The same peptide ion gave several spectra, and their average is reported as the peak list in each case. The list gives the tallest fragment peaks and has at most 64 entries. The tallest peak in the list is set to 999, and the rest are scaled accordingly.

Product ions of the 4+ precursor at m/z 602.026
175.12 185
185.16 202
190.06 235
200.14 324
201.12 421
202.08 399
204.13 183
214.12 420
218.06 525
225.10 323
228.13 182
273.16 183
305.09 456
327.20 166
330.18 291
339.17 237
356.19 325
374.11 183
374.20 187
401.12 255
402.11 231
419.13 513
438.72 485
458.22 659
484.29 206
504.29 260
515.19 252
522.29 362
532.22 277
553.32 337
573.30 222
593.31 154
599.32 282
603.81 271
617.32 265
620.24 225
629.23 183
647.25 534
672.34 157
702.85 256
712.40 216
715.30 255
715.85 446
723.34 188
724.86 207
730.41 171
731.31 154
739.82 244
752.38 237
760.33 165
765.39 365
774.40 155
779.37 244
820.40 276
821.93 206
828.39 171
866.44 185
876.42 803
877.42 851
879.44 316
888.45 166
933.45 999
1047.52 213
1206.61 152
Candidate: C[Carbamidomethyl]GSNIDLVSHHEEVLDKTS[Phospho]GK - favoured; else C[Carbamidomethyl]GSNIDLVSHHEEVLDKT[Phospho]SGK - outside chance
Protein's organism: Escherichia coli
Peak assignments, taking the likeliest candidate: 647.25: b6, 218.06: b2, 419.13: b4, 305.09: b3, 532.22: b5, 617.32: y6-H3PO4, 715.30: y6, 401.12: b4-H2O, 515.19: b5-NH3, 739.82: b13^2+, 190.06: a2, 402.11: b4-NH3, 724.86: y13-H3PO4^2+, 374.20: y4-H3PO4, 629.23: b6-H2O, 204.13: y2, 273.16: y3-H3PO4, 828.39: y7, 730.41: y7-H3PO4, 888.45: y16-H3PO4^2+, 760.33: b7, 774.40: y14-H3PO4^2+, 731.31: b13-NH3^2+

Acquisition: Sampled organism(s): Escherichia coli. Which fragmentation method? HCD.